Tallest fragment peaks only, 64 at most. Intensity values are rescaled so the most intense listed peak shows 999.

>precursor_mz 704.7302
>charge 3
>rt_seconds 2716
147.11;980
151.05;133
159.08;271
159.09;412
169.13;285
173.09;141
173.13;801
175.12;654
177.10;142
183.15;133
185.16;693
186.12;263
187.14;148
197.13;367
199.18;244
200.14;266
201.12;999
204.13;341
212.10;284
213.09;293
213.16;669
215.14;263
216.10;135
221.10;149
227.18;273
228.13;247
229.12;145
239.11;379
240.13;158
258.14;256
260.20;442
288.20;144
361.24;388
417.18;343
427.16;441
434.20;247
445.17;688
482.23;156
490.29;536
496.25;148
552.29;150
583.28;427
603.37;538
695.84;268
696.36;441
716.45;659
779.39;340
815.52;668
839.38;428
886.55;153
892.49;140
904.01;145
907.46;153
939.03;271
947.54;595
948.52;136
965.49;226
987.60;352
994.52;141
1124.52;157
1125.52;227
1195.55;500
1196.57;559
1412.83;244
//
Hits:
* ISGSLH[+57.0215]MTIQTAVLIETLK (confidence 30%)
* [+57.0215]-ISGSLHMTIQTAVLIETLK (confidence 20%)
* ISGSLHM[+57.0215]TIQTAVLIETLK (confidence 15%)
Explained peaks for the first candidate: 147.11 = y1+; 173.13 = a2+; 201.12 = b2+; 240.13 = b3-H2O+; 258.14 = b3+; 260.20 = y2+; 361.24 = y3+; 490.29 = y4+; 603.37 = y5+; 716.45 = y6+; 815.52 = y7+; 886.55 = y8+; 987.60 = y9+

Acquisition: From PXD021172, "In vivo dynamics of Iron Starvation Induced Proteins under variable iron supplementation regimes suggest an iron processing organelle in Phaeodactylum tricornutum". Species sampled: Phaeodactylum tricornutum. Sample details: material: cells. Enzymatic digestion was performed using trypsin. Data were collected on Q Exactive Plus.